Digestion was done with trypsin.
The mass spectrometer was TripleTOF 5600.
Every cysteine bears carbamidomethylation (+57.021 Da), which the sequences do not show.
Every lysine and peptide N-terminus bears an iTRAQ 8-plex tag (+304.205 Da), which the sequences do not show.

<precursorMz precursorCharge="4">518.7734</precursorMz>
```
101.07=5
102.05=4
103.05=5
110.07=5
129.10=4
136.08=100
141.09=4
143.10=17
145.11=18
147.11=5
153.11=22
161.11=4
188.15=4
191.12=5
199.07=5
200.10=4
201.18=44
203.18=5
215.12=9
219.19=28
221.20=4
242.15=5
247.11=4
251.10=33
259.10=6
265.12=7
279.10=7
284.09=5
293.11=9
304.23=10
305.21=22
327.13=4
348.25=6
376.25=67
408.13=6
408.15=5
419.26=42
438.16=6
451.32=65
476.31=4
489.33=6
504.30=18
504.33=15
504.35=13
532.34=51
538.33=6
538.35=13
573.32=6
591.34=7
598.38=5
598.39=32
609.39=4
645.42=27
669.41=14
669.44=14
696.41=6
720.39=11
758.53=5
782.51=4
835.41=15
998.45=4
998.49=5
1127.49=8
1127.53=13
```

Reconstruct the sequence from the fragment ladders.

Charge 4+ and m/z 518.7734 put the neutral mass of the precursor at 2071.064 Da.

We read the y series from the C-terminus, starting from water plus a proton (19.018):
y1 451.32: +432.30 = K(+304.21)
y2 598.39: +147.07 = F
y3 669.41: +71.02 = A
y4 782.51: +113.10 = L/I
End of the y ladder to MH+: 1289.56 = unidentified residues

b series | from N-terminus | start H+ (1.007):
b1 376.25: +375.24 = A with the terminal +304.21
b2 504.30: +128.05 = Q
b3 591.34: +87.04 = S
b4 720.39: +129.05 = E
b5 835.41: +115.02 = a gap consistent with D
b6 998.49: +163.08 = Y
b7 1127.53: +129.04 = E

From b 1127.53, y 782.51 and the neutral mass: 163.04 = Y

From these steps alone: AQSE[115.02 Da]YEYLAFK. Read L as L or I.

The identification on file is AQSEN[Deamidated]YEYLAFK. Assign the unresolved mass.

N[Deamidated] accounts for the 115.02 gap (calc. 115.027).
Peptide mass: 2071.072 Da (calculated).

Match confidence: very strong
Labelled peaks: 101.07 is immonium Q, 102.05 is immonium E, 136.08 is immonium Y, 251.10 is int(N[Deamidated]Y-CO), 265.12 is int(YE-CO), 279.10 is int(N[Deamidated]Y), 293.11 is int(YE), 305.21 is cleaved tag, 348.25 is a1, 376.25 is b1, 451.32 is y1, 476.31 is a2, 504.30 is b2, 573.32 is b3-H2O, 591.34 is b3, 598.39 is y2, 669.41 is y3, 720.39 is b4, 782.51 is y4, 835.41 is b5, 998.49 is b6, 1127.53 is b7